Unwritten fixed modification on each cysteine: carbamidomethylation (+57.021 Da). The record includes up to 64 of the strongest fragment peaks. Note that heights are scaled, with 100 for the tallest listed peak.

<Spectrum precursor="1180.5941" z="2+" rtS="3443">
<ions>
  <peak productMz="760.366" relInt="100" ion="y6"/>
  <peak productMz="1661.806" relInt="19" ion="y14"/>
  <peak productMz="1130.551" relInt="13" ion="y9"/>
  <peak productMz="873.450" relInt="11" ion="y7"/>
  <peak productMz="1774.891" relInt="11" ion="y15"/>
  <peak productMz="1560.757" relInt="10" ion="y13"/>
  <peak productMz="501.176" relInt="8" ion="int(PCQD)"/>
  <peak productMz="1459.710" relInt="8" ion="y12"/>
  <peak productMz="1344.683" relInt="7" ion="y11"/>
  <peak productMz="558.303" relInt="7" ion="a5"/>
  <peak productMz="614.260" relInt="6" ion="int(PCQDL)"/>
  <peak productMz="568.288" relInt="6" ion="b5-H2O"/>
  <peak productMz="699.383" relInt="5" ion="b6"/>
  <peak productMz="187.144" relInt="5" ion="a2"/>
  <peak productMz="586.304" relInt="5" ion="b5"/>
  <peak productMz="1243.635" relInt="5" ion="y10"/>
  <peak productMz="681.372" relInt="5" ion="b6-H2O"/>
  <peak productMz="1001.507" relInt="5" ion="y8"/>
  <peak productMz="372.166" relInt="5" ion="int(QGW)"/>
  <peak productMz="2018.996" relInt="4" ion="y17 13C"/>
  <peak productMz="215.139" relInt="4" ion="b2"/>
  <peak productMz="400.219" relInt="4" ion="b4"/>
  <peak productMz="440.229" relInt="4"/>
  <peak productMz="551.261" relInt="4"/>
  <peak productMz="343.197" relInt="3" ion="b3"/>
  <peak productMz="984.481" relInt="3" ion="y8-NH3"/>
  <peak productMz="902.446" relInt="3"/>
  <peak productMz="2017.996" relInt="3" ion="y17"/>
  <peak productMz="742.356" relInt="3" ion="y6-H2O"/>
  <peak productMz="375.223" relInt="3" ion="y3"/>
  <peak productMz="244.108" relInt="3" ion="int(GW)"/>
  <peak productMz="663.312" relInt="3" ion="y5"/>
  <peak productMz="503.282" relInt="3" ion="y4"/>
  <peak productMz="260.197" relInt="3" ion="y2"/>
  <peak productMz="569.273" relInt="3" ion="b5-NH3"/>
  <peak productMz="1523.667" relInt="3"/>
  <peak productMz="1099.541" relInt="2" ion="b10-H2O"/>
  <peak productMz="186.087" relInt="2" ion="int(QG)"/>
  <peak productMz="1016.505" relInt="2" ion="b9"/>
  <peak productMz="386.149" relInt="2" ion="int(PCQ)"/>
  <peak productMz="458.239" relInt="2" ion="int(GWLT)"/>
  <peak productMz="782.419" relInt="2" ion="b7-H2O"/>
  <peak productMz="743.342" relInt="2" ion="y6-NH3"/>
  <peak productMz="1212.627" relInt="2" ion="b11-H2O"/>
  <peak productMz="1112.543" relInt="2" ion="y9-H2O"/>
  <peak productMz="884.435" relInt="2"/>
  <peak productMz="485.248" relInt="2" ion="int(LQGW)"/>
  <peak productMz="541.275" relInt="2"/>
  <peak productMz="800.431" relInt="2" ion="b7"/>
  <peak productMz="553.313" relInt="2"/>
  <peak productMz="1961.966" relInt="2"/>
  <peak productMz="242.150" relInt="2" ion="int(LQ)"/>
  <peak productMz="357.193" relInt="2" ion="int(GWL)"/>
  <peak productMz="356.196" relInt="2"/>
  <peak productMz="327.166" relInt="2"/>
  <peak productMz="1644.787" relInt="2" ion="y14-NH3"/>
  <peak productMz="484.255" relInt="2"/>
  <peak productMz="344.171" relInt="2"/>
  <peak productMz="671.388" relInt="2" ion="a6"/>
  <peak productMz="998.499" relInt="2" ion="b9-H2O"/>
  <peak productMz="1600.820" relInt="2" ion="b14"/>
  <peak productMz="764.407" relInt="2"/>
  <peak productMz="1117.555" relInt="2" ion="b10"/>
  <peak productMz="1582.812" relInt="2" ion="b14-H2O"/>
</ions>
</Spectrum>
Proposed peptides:
1. TLQGWLTTDTIEQIPCQDLK: 0.99
Modified residues: only the fixed ones
Theoretical neutral mass: 2359.1730 Da
Precursor error: +0.3 ppm
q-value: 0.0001
From protein: Sll1380 protein (sll1380, P74162)
Protein positions: 80-99
Species: Synechocystis sp.
Neutral mass: 2359.174 Da

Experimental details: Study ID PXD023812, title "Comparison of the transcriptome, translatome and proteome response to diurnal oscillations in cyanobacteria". Sampled organism(s): Synechocystis sp. PCC 6803 substr. GT-I. The study asks why oscillating transcription under day-night cycles does not translate into oscillating protein levels in cyanobacteria. Synechocystis sp. PCC 6803 was grown in a turbidostat photobioreactor under an artificial sinusoidal day-night light regime and sampled at five diurnal time points in duplicate. The runs are the shotgun proteomics layer of a transcriptome, translatome and proteome comparison. Sample details: strain: PCC 6803 substrain GT-I; material: cells; medium: BG-11; setting: turbidostat photobioreactor, artificial day-night light regime, 7% CO2. Digest: trypsin. The peptide ions were fragmented by HCD; the mass spectrometer was Q Exactive HF.